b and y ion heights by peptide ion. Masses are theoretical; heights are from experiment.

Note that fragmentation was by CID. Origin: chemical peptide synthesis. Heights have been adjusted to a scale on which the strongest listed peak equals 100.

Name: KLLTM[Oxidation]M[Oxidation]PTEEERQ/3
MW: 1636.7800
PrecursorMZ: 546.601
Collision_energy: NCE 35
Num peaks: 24
242.186 4 b2
302.180 2 b5^2
303.178 8 y2
355.270 14 b3
375.698 14 b6^2
432.220 20 y3
444.707 24 y7^2
456.318 8 b4
474.748 35 b8^2
518.224 18 y8^2
539.270 6 b9^2
561.263 43 y4
591.742 8 y9^2
603.353 25 b5
642.266 27 y10^2
668.312 6 b11^2
690.305 100 y5
698.808 12 y11^2
746.363 90 b12^2
750.389 18 b6
755.350 4 y12^2
791.353 4 y6
888.406 10 y7
948.489 2 b8

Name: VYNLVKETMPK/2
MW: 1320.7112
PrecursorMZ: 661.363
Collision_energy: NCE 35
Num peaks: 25
244.166 37 y2
263.139 36 b2
303.152 2 y5^2
359.218 7 b6^2
375.206 29 y3
377.182 7 b3
416.733 3 y7^2
473.276 21 y8^2
474.263 10 b8^2
476.254 18 y4
490.266 5 b4
530.297 100 y9^2
539.784 3 b9^2
588.310 7 b10^2
589.334 12 b5
605.296 73 y5
611.829 43 y10^2
717.429 19 b6
733.391 7 y6
832.460 7 y7
846.472 14 b7
947.520 44 b8
1059.587 41 y9
1078.560 70 b9
1175.613 15 b10

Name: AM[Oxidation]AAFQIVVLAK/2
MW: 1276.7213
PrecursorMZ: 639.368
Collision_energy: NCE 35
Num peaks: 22
218.150 9 y2
219.080 20 b2
290.117 23 b3
331.234 17 y3
361.154 16 b4
430.302 26 y4
459.295 3 y8^2
494.813 3 y9^2
508.222 30 b5
529.371 15 y5
530.332 7 y10^2
603.849 20 y11^2
642.455 3 y6
749.365 11 b7
770.513 30 y7
848.433 21 b8
917.582 75 y8
947.502 23 b9
988.619 40 y9
1059.656 100 y10
1060.586 48 b10
1131.623 17 b11

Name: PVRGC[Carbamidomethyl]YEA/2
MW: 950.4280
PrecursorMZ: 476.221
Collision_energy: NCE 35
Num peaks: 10
197.128 1 b2
219.098 2 y2
353.230 11 b3
367.176 7 b6^2
382.161 3 y3
431.697 100 b7^2
570.282 5 b5
733.345 11 b6
755.314 3 y6
862.388 3 b7

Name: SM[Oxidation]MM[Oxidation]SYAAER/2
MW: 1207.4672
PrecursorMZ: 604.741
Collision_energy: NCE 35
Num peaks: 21
175.119 5 y1
235.075 27 b2
304.162 20 y2
305.153 5 y5^2
348.669 1 y6^2
366.115 4 b3
375.199 28 y3
422.187 3 y7^2
446.236 37 y4
487.707 34 y8^2
513.151 25 b4
561.225 54 y9^2
600.183 1 b5
609.299 7 y5
696.331 64 y6
763.246 9 b6
834.283 8 b7
843.367 12 y7
905.320 11 b8
974.407 100 y8
1034.363 8 b9

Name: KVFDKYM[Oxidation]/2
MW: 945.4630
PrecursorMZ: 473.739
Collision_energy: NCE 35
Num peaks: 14
166.053 2 y1
228.171 8 b2
329.117 8 y2
360.157 2 y5^2
375.239 2 b3
391.216 4 b6^2
409.691 1 y6^2
457.212 14 y3
490.266 12 b4
572.238 13 y4
618.361 5 b5
719.307 100 y5
781.424 4 b6
818.375 67 y6

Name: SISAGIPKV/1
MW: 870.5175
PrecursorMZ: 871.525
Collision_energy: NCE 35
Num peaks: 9
343.234 100 y3
416.214 8 b5
456.318 4 y4
513.340 9 y5
529.298 11 b6
584.377 9 y6
626.351 1 b7
671.409 20 y7
754.446 4 b8

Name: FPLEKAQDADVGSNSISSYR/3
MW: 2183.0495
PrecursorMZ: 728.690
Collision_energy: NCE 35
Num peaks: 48
245.128 3 b2
313.169 2 y5^2
338.182 3 y2
358.213 5 b3
413.706 5 y7^2
425.214 11 y3
457.222 4 y8^2
465.240 5 b8^2
485.733 4 y9^2
487.255 8 b4
500.759 7 b9^2
512.246 50 y4
535.267 12 y10^2
558.272 36 b10^2
592.781 3 y11^2
607.806 44 b11^2
615.350 10 b5
625.330 23 y5
628.299 7 y12^2
636.317 12 b12^2
679.833 21 b13^2
685.813 6 y13^2
686.387 10 b6
712.362 37 y6
736.854 2 b14^2
749.842 4 y14^2
780.370 15 b15^2
785.361 2 y15^2
814.446 8 b7
826.405 21 y7
836.912 10 b16^2
849.408 6 y16^2
880.429 6 b17^2
913.437 22 y8
923.945 4 b18^2
929.473 5 b8
970.459 100 y9
1000.510 6 b9
1005.476 5 b19^2
1018.998 8 y19^2
1069.527 10 y10
1115.537 11 b10
1184.554 4 y11
1214.605 8 b11
1255.591 3 y12
1271.627 2 b12
1358.659 2 b13
1370.618 1 y13

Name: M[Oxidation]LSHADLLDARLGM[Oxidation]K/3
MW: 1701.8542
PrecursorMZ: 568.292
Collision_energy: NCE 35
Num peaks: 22
261.127 11 b2
346.200 100 y6^2
348.159 6 b3
460.255 6 y8^2
464.254 6 y4
485.218 17 b4
506.742 6 b9^2
516.797 34 y9^2
542.261 9 b10^2
556.255 26 b5
609.829 23 y11^2
620.355 9 y5
671.282 23 b6
676.853 9 b12^2
678.359 54 y12^2
691.392 9 y6
705.364 6 b13^2
721.875 71 y13^2
778.882 26 b14^2
784.366 14 b7
806.419 11 y7
1012.477 37 b9

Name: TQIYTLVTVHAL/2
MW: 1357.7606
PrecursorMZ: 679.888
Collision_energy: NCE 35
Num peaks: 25
203.139 1 y2
230.114 24 b2
340.198 19 y3
343.198 22 b3
376.737 2 y7^2
427.261 17 y8^2
439.266 16 y4
506.261 15 b4
508.792 8 y9^2
540.314 100 y5
565.334 18 y10^2
578.822 35 b10^2
607.309 17 b5
614.340 43 b11^2
629.364 14 y11^2
639.382 51 y6
720.393 22 b6
752.466 17 y7
819.461 48 b7
853.514 33 y8
920.509 7 b8
1016.578 67 y9
1019.577 5 b9
1129.662 73 y10
1156.636 4 b10

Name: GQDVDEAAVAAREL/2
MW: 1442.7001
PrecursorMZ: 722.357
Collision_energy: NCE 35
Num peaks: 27
261.145 3 y2
301.114 5 b3
400.183 7 b4
400.735 3 y8^2
417.246 34 y3
488.283 53 y4
515.210 6 b5
522.770 2 y10^2
559.320 100 y5
572.304 2 y11^2
592.289 31 b12^2
629.817 6 y12^2
644.252 10 b6
656.810 98 b13^2
658.388 72 y6
715.289 4 b7
729.425 21 y7
786.326 19 b8
800.462 17 y8
885.395 57 b9
929.505 9 y9
956.432 26 b10
1027.469 26 b11
1044.532 20 y10
1143.600 4 y11
1183.570 23 b12
1258.627 9 y12

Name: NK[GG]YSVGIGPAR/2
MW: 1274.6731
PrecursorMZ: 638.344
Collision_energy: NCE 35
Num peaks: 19
343.209 10 y3
357.188 41 b2
400.230 72 y4
460.253 2 y9^2
513.314 10 y5
515.769 2 b9^2
520.251 29 b3
551.288 1 b10^2
570.336 57 y6
581.322 47 y10^2
607.283 15 b4
669.404 17 y7
706.352 23 b5
756.436 48 y8
763.373 6 b6
876.457 37 b7
919.500 100 y9
933.479 6 b8
1101.569 5 b10